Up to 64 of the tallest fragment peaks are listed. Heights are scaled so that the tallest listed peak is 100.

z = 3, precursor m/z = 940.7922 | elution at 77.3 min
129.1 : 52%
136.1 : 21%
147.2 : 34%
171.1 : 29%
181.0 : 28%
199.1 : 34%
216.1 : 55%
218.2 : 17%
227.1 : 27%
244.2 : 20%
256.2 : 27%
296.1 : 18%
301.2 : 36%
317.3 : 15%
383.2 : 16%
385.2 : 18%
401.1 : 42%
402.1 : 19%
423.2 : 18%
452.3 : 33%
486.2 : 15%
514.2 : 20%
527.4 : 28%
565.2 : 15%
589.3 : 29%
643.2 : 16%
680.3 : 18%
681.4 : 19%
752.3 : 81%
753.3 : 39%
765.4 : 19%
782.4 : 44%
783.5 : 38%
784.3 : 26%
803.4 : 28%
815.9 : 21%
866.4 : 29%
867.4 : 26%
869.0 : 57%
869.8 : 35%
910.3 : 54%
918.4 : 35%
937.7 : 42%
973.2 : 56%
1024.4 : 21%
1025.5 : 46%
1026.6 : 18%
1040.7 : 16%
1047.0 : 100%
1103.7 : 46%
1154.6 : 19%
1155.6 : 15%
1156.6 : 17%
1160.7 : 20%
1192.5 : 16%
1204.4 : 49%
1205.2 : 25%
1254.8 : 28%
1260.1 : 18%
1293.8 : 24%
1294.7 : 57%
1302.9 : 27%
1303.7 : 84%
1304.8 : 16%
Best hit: SQPTSDLFADDDDLFQDKPSAPIVAK
Confidence: firm
Alternative assignments: none close
Modifications: none
Elemental formula: C124H190N30O45
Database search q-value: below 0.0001
Protein's organism: Xenopus laevis
Neutral mass: 2819.355 Da
Ion assignments:
129.1 : 52% = y1-H2O+
136.1 : 21% = none
147.2 : 34% = y1+
171.1 : 29% = none
181.0 : 28% = none
199.1 : 34% = none
216.1 : 55% = b2+
218.2 : 17% = y2+
227.1 : 27% = none
244.2 : 20% = none
256.2 : 27% = none
296.1 : 18% = b3-NH3+
301.2 : 36% = none
317.3 : 15% = y3+
383.2 : 16% = none
385.2 : 18% = none
401.1 : 42% = none
402.1 : 19% = none
423.2 : 18% = none
452.3 : 33% = none
486.2 : 15% = none
514.2 : 20% = none
527.4 : 28% = y5+
565.2 : 15% = none
589.3 : 29% = b11++
643.2 : 16% = none
680.3 : 18% = none
681.4 : 19% = none
752.3 : 81% = none
753.3 : 39% = none
765.4 : 19% = y8-NH3+ or y14++
782.4 : 44% = y8+
783.5 : 38% = none
784.3 : 26% = none
803.4 : 28% = y22+++
815.9 : 21% = none
866.4 : 29% = none
867.4 : 26% = none
869.0 : 57% = y24+++
869.8 : 35% = none
910.3 : 54% = y9+
918.4 : 35% = none
937.7 : 42% = y17++
973.2 : 56% = y18++
1024.4 : 21% = none
1025.5 : 46% = y10+
1026.6 : 18% = y10+ isotope
1040.7 : 16% = none
1047.0 : 100% = y19++
1103.7 : 46% = none
1154.6 : 19% = none
1155.6 : 15% = none
1156.6 : 17% = none
1160.7 : 20% = y21++
1192.5 : 16% = none
1204.4 : 49% = y22++
1205.2 : 25% = none
1254.8 : 28% = y23++
1260.1 : 18% = none
1293.8 : 24% = none
1294.7 : 57% = none
1302.9 : 27% = none
1303.7 : 84% = none
1304.8 : 16% = none

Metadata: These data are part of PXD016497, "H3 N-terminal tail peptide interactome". Species: Xenopus laevis. Enzymatic digestion was performed using trypsin. Note that the data were acquired on Orbitrap Fusion with HCD fragmentation. Fragments were measured at unit resolution, so match them within 0.5 m/z.